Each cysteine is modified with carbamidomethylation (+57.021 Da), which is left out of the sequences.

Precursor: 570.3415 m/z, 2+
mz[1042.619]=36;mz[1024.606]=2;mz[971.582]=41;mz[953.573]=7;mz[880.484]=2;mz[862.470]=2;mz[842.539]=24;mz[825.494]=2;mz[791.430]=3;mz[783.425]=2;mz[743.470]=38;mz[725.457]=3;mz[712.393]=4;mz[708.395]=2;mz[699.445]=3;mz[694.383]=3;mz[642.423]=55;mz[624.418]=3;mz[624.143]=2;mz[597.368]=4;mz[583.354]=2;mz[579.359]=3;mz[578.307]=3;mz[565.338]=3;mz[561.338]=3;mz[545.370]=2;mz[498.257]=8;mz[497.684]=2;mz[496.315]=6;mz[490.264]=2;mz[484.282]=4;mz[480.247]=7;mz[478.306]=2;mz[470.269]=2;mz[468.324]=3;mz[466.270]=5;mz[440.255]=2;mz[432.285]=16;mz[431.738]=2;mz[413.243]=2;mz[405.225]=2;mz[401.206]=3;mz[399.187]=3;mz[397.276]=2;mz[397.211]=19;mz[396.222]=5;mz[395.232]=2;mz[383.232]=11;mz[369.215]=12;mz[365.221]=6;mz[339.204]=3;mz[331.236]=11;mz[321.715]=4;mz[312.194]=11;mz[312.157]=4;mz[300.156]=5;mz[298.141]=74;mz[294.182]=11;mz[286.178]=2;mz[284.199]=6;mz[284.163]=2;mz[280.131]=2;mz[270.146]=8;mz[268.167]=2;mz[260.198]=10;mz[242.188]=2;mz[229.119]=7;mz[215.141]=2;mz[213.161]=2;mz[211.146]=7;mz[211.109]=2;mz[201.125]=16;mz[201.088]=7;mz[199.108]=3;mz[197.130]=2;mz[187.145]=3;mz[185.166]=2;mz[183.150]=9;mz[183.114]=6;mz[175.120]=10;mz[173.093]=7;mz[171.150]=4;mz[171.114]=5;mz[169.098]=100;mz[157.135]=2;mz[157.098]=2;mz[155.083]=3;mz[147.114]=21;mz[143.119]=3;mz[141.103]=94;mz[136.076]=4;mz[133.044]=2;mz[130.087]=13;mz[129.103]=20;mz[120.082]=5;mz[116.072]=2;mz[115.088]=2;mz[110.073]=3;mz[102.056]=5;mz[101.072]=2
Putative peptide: PAQ[+0.9840]VTPLTALK
Estimated confidence: 99%
Modifications: deamidation on Q3; Elemental formula: C52H90N12O16; Calculated mass: 1138.6598 Da; Explained intensity: 85%; Backbone bonds with an ion: 10 of 10; Precursor neutral mass: 1138.668 Da; Order taken from the database: none
Peak assignments: 129.103 y1-H2O, 130.087 y1-NH3, 141.103 a2, 147.114 y1, 155.083 internal TA-H2O, 169.098 b2, 171.114 internal TP-CO, 173.093 internal TA, 183.114 internal VT-H2O, 183.150 internal PL-CO, 187.145 internal LT-CO, 197.130 internal LT-H2O, 199.108 internal TP, 201.088 internal AQ[+0.9840], 201.125 internal VT, 211.146 internal PL, 215.141 internal LT, 229.119 internal Q[+0.9840]V, 242.188 y2-H2O, 260.198 y2, 268.167 internal LTA-H2O, 270.146 a3, 280.131 b3-H2O, 286.178 internal LTA, 294.182 internal TPL-H2O, 298.141 b3, 300.156 internal AQ[+0.9840]V, 312.194 internal TPL, 321.715 y6^2+, 331.236 y3, 369.215 a4, 383.232 internal PLTA, 397.211 b4, 401.206 internal AQ[+0.9840]VT, 413.243 internal TPLT, 432.285 y4, 480.247 b5-H2O, 496.315 internal PLTAL, 498.257 b5, 545.370 y5, 561.338 p-H2O^2+, 624.418 y6-H2O, 642.423 y6, 708.395 b7, 725.457 y7-H2O, 743.470 y7, 791.430 b8-H2O, 842.539 y8, 862.470 b9-H2O, 880.484 b9, 953.573 y9-H2O, 971.582 y9, 1024.606 y10-H2O, 1042.619 y10

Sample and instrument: The sample originates from Homo sapiens. Peptides were generated by digestion with trypsin. Fragmentation: HCD.